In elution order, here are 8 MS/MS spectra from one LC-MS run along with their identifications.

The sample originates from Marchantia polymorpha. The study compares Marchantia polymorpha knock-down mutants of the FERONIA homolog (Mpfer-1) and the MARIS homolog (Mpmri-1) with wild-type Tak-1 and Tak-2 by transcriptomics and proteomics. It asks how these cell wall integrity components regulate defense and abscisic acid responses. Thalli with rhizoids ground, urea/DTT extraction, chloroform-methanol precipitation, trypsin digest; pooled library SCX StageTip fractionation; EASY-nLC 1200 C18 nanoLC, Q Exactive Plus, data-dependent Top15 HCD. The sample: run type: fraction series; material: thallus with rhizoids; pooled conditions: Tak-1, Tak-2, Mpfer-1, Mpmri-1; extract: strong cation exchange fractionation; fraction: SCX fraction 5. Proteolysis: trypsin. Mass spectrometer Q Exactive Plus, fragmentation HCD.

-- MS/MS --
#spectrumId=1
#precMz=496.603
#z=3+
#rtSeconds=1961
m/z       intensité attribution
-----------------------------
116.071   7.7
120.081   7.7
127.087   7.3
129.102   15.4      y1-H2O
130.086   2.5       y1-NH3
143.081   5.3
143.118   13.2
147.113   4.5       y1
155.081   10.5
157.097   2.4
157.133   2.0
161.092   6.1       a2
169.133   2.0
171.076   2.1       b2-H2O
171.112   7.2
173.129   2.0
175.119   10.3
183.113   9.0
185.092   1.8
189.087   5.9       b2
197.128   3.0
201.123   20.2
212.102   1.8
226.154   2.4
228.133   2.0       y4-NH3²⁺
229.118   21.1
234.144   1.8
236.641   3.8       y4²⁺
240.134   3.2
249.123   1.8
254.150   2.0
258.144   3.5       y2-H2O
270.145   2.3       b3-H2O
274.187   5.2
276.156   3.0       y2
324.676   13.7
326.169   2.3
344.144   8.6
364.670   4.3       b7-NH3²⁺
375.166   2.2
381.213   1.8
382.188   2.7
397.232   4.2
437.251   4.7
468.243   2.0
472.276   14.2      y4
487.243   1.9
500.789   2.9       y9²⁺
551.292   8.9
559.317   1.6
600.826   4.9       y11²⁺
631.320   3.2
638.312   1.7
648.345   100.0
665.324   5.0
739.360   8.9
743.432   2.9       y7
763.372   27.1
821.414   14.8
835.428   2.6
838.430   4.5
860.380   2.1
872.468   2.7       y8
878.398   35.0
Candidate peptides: {"STVAEKEATVPVEK": "high, 90%"}
PTMs: none; Chemical formula: C64H110N16O24; Matched intensity: 17%; Cleavages seen: 8 of 13; Precursor neutral mass: 1486.787 Da

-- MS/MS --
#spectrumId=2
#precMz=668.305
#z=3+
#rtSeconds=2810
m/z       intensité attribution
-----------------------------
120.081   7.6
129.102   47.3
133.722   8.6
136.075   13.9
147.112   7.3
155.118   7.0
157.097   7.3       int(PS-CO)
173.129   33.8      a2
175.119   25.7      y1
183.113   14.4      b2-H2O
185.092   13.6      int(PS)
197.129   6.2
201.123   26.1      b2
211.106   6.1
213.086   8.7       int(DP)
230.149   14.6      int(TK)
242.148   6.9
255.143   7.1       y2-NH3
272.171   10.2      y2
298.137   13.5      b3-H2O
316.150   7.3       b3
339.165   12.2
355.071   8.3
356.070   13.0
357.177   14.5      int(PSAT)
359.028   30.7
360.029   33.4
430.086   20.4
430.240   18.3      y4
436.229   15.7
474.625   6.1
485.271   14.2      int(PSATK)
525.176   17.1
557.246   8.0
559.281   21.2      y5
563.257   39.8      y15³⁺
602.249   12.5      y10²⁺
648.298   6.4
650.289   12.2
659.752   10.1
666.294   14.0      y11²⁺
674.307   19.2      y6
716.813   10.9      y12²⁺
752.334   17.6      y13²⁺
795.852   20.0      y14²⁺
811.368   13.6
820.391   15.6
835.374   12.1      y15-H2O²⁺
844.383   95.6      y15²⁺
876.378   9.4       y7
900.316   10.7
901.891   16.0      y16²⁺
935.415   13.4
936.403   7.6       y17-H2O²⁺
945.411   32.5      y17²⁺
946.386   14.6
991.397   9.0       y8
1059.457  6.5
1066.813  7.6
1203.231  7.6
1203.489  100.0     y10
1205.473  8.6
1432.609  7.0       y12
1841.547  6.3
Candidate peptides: {"ISDPSATKPDDW(ox)DESAPR": "high, 90%"}
PTMs: oxidation on W12; Chemical formula: C84H127N23O34; Matched intensity: 62%; Cleavages seen: 15 of 17; Precursor neutral mass: 2001.893 Da

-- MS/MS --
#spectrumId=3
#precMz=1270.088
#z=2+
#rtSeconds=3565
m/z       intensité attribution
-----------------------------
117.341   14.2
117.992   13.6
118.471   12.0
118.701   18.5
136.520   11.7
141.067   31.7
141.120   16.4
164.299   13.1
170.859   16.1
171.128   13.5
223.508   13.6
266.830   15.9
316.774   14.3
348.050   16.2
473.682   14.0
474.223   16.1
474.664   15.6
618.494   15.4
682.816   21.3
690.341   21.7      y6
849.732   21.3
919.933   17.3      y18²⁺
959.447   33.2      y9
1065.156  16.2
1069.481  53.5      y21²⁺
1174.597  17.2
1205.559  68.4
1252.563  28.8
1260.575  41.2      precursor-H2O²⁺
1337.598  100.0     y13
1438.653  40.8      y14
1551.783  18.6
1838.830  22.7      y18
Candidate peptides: {"GLTEPSDSEALTPSGHGPDEASEVR at M+1": "high, 90%"}
PTMs: none; Chemical formula: C104H164N30O44; Matched intensity: 41%; Cleavages seen: 6 of 24; Precursor neutral mass: 2538.161 Da (M+1 peak)

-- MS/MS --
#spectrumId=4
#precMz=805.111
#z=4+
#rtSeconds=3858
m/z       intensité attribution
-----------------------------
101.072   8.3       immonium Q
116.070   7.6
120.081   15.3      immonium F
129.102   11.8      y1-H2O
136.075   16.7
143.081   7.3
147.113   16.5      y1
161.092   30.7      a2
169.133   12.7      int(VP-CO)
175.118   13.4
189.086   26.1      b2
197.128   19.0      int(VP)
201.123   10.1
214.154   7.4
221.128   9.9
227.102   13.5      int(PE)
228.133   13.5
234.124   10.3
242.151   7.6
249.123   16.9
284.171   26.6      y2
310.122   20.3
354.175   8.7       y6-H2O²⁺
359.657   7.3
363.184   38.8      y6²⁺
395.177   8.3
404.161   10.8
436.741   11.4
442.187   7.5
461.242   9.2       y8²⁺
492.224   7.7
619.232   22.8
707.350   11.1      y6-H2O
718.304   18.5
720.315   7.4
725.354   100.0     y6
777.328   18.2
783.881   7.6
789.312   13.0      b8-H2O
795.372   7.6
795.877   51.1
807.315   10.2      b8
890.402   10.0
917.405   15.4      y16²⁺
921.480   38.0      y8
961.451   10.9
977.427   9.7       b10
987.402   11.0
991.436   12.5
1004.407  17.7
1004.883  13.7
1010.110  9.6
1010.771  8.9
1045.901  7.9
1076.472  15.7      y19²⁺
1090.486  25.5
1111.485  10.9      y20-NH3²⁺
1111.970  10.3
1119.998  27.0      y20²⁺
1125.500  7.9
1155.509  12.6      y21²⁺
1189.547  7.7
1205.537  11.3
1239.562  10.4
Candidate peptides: {"TSPESSAM(ox)VASGNFSMDNHNDVPVPQTDHK at M+2": "high, 90%"}
PTMs: oxidation on M8; Chemical formula: C132H203N39O51S2; Matched intensity: 50%; Cleavages seen: 10 of 29; Precursor neutral mass: 3216.415 Da (M+2 peak)

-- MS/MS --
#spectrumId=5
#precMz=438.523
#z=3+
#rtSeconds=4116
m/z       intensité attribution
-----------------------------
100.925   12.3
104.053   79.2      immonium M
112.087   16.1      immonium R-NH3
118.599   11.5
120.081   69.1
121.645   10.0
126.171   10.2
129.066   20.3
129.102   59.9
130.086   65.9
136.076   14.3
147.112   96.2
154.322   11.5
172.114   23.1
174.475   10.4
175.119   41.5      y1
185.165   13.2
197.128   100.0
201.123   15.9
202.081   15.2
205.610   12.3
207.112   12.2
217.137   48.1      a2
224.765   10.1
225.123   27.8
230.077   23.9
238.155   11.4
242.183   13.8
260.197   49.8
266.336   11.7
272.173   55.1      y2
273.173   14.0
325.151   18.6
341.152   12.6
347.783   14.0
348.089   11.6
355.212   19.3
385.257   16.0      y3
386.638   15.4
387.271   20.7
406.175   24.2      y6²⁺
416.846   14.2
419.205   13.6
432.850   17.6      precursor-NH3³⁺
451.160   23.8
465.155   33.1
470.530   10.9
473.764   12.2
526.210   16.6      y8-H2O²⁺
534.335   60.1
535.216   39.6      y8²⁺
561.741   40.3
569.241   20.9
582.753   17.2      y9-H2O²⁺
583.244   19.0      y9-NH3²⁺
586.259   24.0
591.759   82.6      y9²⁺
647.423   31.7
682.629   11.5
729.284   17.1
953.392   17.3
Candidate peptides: {"MLEEMQEIPR with a calcium ion in place of two protons (+37.947 Da) (unlocalised)": "high, 90%"}
Precursor neutral mass: 1312.547 Da

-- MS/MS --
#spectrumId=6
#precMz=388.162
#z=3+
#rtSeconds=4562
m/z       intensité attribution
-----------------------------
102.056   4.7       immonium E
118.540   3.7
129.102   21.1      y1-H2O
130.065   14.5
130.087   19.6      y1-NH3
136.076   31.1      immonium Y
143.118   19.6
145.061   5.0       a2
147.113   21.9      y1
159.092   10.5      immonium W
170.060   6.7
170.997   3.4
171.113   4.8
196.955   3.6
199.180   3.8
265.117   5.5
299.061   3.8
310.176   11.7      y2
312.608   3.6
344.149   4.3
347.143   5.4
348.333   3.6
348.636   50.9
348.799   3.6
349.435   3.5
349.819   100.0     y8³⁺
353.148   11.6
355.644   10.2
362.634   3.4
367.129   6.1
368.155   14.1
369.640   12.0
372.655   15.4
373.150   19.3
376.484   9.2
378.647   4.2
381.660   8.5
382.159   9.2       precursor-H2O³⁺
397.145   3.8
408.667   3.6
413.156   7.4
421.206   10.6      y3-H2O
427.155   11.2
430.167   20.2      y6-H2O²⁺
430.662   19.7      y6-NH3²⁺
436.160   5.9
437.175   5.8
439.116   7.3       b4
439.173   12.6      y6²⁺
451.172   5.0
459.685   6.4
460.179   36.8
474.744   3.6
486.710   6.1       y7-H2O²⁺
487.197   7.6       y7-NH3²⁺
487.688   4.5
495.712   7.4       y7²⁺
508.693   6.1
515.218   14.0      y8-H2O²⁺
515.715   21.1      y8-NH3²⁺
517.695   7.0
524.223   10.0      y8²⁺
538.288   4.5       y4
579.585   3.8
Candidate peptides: {"DGIDWVEYK plus a calcium ion in place of two protons (+37.947 Da), site not determined": "high, 90%"}
Precursor neutral mass: 1161.464 Da

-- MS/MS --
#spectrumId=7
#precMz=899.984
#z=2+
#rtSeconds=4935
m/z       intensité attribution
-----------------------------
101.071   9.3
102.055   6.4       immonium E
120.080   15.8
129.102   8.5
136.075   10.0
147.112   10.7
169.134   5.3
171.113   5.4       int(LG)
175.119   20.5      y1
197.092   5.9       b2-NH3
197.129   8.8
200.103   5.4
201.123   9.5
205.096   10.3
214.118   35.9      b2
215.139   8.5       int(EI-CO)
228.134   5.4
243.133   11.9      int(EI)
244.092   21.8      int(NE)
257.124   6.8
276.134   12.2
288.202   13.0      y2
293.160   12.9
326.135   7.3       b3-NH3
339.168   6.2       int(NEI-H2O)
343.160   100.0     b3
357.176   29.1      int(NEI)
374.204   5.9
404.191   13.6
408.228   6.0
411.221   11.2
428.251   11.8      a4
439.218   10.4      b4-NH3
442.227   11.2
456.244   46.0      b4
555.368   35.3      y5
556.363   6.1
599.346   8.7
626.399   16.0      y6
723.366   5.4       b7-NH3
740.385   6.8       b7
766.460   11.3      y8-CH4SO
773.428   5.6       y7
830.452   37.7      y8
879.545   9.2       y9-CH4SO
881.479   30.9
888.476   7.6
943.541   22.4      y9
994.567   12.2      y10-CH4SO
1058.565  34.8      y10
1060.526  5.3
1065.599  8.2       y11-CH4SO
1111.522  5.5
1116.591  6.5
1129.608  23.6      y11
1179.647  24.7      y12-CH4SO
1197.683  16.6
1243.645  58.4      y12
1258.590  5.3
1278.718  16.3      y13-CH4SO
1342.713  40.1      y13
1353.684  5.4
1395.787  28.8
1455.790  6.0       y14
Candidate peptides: {"VNEIVNADLGM(ox)APGLLR at M+1": "very high, 99%"}
PTMs: oxidation on M11; Chemical formula: C77H132N22O25S; Matched intensity: 70%; Cleavages seen: 13 of 16; Precursor neutral mass: 1797.953 Da (M+1 peak)

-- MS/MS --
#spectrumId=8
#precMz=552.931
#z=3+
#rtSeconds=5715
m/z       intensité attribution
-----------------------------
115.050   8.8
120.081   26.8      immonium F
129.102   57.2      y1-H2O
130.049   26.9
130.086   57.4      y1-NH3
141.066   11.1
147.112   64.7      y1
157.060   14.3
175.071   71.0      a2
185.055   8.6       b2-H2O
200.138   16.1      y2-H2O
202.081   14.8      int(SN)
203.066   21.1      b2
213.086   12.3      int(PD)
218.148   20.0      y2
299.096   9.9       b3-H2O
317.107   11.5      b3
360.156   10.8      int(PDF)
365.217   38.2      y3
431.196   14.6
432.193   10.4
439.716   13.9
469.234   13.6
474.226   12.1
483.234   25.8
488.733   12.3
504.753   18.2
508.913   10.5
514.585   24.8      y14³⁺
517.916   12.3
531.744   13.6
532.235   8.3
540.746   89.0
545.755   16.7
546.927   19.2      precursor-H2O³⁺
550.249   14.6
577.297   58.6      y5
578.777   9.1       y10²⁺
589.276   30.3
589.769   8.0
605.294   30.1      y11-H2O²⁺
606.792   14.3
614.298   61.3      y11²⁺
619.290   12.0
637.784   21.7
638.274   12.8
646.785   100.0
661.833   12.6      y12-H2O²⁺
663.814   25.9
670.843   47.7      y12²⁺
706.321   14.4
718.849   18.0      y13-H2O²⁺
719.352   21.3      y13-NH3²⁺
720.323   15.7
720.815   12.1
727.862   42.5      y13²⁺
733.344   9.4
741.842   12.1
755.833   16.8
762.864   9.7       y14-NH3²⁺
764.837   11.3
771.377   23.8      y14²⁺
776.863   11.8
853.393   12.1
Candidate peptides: {"DSNIASLLLDPDFAK with a calcium ion in place of two protons (+37.947 Da) (unlocalised)": "high, 90%"}
Precursor neutral mass: 1655.771 Da